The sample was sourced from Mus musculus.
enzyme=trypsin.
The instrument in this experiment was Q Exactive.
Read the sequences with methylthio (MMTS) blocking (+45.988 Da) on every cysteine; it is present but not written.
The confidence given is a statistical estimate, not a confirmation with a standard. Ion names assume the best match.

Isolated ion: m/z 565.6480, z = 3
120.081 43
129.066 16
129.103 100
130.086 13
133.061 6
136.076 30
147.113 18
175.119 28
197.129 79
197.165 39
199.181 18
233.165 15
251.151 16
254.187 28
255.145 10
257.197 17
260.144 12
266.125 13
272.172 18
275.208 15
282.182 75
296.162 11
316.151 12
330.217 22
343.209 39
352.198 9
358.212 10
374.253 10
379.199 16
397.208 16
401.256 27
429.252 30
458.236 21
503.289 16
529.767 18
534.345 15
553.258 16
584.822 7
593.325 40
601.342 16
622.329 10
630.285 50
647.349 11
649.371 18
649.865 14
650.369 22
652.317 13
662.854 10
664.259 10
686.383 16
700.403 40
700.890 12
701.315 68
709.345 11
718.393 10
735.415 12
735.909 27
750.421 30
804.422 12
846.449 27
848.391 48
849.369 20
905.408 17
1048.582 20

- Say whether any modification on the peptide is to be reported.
  Yes, the peptide bears cyclisation to pyroglutamate on the N-terminus.

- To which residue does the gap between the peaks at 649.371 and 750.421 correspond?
  A residue mass of 101.048, that of threonine (T), matches the observed gap of 101.050.

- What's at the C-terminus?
  That is lysine (K).

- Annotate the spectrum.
  147.113,y1 +K
275.208,y2 +K
534.345,y4 +MK
649.371,y5 +D
750.421,y6 +T
1048.582,y9 +AQV
593.325,y10²⁺ +H
649.865,y11²⁺ +L
735.909,y13²⁺ +AT
296.162,b3 +(-17.03)-QIA
397.208,b4 +T
647.349,b6 +LH
718.393,b7 +A
846.449,b8 +Q
129.103,y1-H2O
130.086,y1-NH3
257.197,y2-H2O
379.199,b4-H2O
197.129,a2
316.151,internal-VTD
352.198,internal-TLH

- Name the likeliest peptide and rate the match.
  (-17.03)-QIATLHAQVTDMKKK
How sure: almost certain